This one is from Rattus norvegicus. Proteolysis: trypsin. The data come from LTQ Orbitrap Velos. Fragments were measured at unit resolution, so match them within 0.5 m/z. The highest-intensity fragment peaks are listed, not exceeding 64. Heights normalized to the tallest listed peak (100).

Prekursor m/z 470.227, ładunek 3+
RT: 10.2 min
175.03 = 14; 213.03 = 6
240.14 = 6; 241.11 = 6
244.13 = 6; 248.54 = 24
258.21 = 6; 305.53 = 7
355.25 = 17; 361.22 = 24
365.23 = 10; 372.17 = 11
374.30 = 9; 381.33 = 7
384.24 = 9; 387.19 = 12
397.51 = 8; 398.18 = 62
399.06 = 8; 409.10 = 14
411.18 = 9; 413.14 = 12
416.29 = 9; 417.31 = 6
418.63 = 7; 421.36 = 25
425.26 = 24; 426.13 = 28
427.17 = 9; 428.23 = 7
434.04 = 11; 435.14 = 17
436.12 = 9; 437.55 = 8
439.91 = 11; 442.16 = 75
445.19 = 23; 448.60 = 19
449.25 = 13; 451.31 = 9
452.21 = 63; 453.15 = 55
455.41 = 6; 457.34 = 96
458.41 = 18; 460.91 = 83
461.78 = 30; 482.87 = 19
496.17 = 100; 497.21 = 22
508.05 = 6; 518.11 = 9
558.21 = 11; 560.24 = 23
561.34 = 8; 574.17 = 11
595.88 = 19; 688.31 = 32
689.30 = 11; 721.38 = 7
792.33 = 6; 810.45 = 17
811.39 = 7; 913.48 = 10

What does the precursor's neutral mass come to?
Mass (neutral) 1407.659 Da, computed as (m/z − 1.00728) × 3.

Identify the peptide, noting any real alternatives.
HRSDPQQDAAQR (prob. 99%)

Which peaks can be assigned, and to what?
175.03 = y1+, 248.54 = b4++, 361.22 = b6++, 374.30 = y3+, 416.29 = b7-H2O++, 425.26 = b7++, 445.19 = y4+, 457.34 = y8++, 482.87 = b8++, 496.17 = b4+, 497.21 = b4+ isotope, 518.11 = b9++, 558.21 = y10++, 560.24 = y5+, 561.34 = y5+ isotope, 688.31 = y6+, 689.30 = y6+ isotope, 721.38 = b6+, 913.48 = y8+